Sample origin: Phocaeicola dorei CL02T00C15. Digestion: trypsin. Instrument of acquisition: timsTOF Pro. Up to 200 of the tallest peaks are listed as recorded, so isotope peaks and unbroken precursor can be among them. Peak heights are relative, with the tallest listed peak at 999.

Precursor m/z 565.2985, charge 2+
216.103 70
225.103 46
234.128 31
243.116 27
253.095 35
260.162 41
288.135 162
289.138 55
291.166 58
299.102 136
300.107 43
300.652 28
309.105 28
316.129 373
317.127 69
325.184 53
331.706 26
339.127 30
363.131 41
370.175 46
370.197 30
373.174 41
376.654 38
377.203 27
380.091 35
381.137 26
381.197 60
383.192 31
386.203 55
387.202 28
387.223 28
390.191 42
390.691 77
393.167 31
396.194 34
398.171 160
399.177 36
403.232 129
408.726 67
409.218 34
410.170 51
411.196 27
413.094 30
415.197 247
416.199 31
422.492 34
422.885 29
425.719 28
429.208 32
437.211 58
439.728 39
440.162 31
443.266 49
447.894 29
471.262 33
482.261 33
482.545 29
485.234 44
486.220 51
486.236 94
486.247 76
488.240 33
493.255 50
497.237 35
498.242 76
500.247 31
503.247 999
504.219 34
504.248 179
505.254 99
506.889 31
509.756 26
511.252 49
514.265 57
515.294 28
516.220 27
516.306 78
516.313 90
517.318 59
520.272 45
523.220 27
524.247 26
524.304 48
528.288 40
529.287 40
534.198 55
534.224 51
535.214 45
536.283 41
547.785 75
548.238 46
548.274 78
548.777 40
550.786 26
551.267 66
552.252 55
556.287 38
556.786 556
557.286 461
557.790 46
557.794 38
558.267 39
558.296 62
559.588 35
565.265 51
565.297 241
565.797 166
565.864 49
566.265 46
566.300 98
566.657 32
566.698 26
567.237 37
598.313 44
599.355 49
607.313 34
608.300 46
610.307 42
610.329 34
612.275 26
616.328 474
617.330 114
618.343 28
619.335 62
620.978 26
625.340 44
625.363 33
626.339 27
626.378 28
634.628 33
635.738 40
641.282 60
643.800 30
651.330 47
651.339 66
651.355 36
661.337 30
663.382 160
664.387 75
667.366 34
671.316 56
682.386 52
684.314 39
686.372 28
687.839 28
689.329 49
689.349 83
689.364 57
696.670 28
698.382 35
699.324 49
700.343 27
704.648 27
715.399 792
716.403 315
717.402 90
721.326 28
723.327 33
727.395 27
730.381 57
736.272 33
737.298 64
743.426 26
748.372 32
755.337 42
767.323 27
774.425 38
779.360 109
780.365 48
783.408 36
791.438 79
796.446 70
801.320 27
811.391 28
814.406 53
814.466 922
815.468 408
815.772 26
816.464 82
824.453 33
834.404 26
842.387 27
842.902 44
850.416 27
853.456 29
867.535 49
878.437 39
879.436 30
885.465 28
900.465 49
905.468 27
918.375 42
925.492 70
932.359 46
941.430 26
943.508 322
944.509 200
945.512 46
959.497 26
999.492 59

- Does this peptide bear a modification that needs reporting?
  None to report.

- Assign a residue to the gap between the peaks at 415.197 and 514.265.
  The gap is 99.068, which matches valine (V), residue mass 99.068.

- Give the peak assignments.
  291.166 is y3, 503.247 is y5, 616.328 is y6, 715.399 is y7, 814.466 is y8, 943.508 is y9, 316.129 is b2, 415.197 is b3, 514.265 is b4, 485.234 is y5-H2O, 486.220 is y5-NH3, 598.313 is y6-H2O, 925.492 is y9-H2O, 878.437 is b8-H2O, 288.135 is a2, 556.287 is precursor-H2O(2+), 556.786 is precursor-NH3(2+), 565.297 is precursor(2+), 383.192 is internal-LPDG, 289.138 is a2+i, 416.199 is b3+i, 504.248 is y5+i, 505.254 is y5+2i, 557.286 is precursor-NH3(2+)+i, 557.790 is precursor-NH3(2+)+2i, 558.296 is precursor-NH3(2+)+3i, 565.797 is precursor(2+)+i, 566.300 is precursor(2+)+2i, 617.330 is y6+i, 716.403 is y7+i, 717.402 is y7+2i, 815.468 is y8+i, 816.464 is y8+2i, 879.436 is b8-H2O+i, 944.509 is y9+i, 945.512 is y9+2i

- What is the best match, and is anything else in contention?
  WEVVLPDGSK, 99%

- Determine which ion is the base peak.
  The peak at m/z 503.247 comes from y5, that is, the last 5 residues (PDGSK), charge 1+.